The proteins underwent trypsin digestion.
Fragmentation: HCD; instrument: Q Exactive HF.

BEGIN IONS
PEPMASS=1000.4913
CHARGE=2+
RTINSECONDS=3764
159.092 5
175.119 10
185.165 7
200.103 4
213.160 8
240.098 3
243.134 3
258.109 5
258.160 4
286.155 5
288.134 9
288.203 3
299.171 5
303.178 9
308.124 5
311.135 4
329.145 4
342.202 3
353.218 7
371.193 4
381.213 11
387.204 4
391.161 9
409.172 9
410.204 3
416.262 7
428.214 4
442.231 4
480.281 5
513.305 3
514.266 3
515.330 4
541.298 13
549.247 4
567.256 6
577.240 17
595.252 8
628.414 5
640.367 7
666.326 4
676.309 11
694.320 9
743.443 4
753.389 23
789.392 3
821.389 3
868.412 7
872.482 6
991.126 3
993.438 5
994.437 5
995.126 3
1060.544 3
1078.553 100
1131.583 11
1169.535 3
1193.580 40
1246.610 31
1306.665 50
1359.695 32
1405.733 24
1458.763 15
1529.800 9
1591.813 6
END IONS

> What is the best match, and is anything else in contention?
#1 SGYTWVLDPIDGTSSFVR: firm

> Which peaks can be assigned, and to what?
{"y(1)": 175.119, "y(7)": 753.389, "y(8)": 868.412, "y(10)": 1078.553, "y(11)": 1193.580, "y(12)": 1306.665, "y(13)": 1405.733, "y(14)": 1591.813, "b(3)": 308.124, "b(4)": 409.172, "b(5)": 595.252, "b(6)": 694.320, "y(10)-H2O": 1060.544, "b(4)-H2O": 391.161, "b(5)-H2O": 577.240, "b(6)-H2O": 676.309, "b(7)-H2O": 789.392, "a(5)": 567.256, "a(6)": 666.326, "WV-CO internal": 258.160, "WV internal": 286.155, "TW internal": 288.134, "TWV internal": 387.204, "WVLD internal": 514.266, "W immonium": 159.092}
Further peaks fit a co-eluting peptide: VLEQAVIDMQEDLVQLR (2+, m/z 1000.03): b(2) 213.160, y(2) 288.203, b(3) 342.202, y(3) 416.262, y(4) 515.330, b(5) 541.298, y(5) 628.414, b(6) 640.367, y(6) 743.443, y(7) 872.482, y(9) 1131.583, y(10) 1246.610, y(11) 1359.695, y(12) 1458.763, y(13) 1529.800